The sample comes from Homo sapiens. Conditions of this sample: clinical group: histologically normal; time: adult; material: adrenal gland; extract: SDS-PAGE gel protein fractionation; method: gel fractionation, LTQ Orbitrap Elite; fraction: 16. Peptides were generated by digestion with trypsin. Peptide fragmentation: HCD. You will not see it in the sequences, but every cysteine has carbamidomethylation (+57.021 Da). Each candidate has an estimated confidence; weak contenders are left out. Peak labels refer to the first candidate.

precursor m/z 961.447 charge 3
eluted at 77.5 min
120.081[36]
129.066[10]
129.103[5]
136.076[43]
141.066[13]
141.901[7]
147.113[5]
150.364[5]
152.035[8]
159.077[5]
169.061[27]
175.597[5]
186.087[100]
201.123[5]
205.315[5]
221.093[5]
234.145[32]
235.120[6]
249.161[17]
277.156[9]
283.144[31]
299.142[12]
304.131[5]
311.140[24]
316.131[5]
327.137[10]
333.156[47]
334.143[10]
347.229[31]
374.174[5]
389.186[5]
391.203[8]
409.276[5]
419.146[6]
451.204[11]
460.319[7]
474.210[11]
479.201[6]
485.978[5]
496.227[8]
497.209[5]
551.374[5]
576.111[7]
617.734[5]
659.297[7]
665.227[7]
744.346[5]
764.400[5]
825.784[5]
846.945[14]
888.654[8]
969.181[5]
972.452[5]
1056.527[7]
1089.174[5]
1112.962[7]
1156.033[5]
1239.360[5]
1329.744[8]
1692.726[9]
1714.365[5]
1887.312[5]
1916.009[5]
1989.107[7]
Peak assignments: 120.081 Imm-F | 129.103 y1-H2O | 136.076 Imm-Y | 147.113 y1 | 169.061 b2-NH3 | 186.087 b2 | 201.123 internal IS | 234.145 y2 | 235.120 internal PH | 249.161 internal YI-CO | 277.156 internal YI | 283.144 internal FY-CO | 299.142 internal YY-CO | 311.140 internal FY | 316.131 b3-NH3 | 327.137 internal YY | 333.156 b3 | 347.229 y3
Proposed peptide: GQFYYISDDTPHQSYDNLNYILSK selected as M+1
Reliability: 35%
Not ruled out: GQFYYISDDTPHQSYDN[Deamidated]LNYILSK 20%; GQFYYISDDTPHQSYDNLN[Deamidated]YILSK 15%; GQFYYISDDTPHQ[Deamidated]SYDNLNYILSK 15%
Protein: 3 beta-hydroxysteroid dehydrogenase/Delta 5-->4-isomerase type 2 (HSD3B2, P26439)
Taxon: Homo sapiens
Observed mass: 2881.319 Da (M+1 peak)